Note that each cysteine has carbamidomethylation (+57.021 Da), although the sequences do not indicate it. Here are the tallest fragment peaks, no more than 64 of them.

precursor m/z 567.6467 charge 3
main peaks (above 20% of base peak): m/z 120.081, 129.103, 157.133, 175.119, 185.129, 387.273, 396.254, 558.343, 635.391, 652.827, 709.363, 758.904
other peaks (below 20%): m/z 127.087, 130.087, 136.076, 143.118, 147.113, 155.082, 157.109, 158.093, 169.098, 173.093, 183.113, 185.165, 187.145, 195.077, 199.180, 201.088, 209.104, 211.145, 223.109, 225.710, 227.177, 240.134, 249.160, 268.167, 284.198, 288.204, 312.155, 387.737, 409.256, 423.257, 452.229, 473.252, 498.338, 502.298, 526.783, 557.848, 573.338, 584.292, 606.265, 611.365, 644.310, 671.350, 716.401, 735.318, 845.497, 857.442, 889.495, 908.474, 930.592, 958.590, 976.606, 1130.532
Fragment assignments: [(175.119, "y(1)+ +R"), (288.204, "y(2)+ +L"), (387.273, "y(3)+ +V"), (502.298, "y(4)+ +D"), (573.338, "y(5)+ +A"), (526.783, "y(9)++"), (584.292, "y(10)++ +D"), (652.827, "y(11)++ +H"), (709.363, "y(12)++ +I"), (473.252, "y(12)+++"), (758.904, "y(13)++ +V"), (185.129, "b(2)+ +AL"), (284.198, "b(3)+ +V"), (157.109, "y(1)-H2O+"), (158.093, "y(1)-NH3+"), (644.310, "y(11)-NH3++"), (157.133, "a(2)+")]
Peptide: ALVIHDRDAHADVLR (99%)
Mods: none | Formula: C73H121N25O22 | Theoretical neutral mass: 1699.9118 Da | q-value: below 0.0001 | Protein: TatD family hydrolase (OGH68_14575, A0ABY6I6F9) | Residues: 170-184 | Protein's organism: Streptomyces peucetius

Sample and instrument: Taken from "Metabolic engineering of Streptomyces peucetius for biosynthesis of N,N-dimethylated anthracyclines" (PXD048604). Source organism: Streptomyces peucetius subsp. caesius. Digestion: trypsin. MS instrument: Q Exactive HF | fragmentation: HCD.